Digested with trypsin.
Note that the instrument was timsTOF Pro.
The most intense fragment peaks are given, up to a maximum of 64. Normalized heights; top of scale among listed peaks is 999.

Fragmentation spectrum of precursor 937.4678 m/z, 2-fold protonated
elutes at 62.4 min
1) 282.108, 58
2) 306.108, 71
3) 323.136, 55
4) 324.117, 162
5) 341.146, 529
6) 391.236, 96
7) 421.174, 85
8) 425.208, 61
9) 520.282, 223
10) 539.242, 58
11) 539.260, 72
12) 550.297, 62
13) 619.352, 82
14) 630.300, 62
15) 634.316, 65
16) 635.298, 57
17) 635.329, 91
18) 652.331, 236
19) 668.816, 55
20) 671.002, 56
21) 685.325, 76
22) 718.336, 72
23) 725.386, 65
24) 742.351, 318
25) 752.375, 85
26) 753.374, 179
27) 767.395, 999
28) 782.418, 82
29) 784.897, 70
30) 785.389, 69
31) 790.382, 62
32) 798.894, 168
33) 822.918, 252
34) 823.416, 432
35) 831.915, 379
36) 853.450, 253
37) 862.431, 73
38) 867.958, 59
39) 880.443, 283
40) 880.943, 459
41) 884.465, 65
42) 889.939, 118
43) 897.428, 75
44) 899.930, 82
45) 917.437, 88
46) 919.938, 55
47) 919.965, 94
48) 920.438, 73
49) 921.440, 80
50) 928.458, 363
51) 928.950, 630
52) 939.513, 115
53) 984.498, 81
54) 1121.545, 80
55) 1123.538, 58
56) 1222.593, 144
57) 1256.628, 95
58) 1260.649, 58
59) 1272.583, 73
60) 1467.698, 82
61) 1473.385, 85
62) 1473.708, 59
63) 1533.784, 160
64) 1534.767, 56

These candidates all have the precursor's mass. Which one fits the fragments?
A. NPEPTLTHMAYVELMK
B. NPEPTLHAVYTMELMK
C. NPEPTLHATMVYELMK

NPEPTLTHMAYVELMK, labeled A. Matched b and y ions stand at 18 for A, 13 for B and 13 for C.

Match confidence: near certain
Annotation: 323.136 (b3-H2O); 324.117 (b3-NH3); 341.146 (b3); 391.236 (y3); 421.174 (b4-NH3); 520.282 (y4); 539.242 (b5); 550.297 (internal PTLTH); 619.352 (y5); 634.316 (b6-H2O); 635.298 (b6-NH3); 652.331 (b6); 668.816 (b12-H2O 2+); 725.386 (a7); 742.351 (b13 2+); 753.374 (b7); 767.395 (y13 2+); 782.418 (y6); 790.382 (b14-NH3 2+); 798.894 (b14 2+); 822.918 (y14-H2O 2+); 823.416 (y14-NH3 2+); 831.915 (y14 2+); 853.450 (y7); 880.443 (y15 2+); 880.943 (y15 2+ iso1); 928.458 (precursor-H2O 2+); 928.950 (precursor-NH3 2+); 984.498 (y8); 1121.545 (y9); 1222.593 (y10); 1533.784 (y13)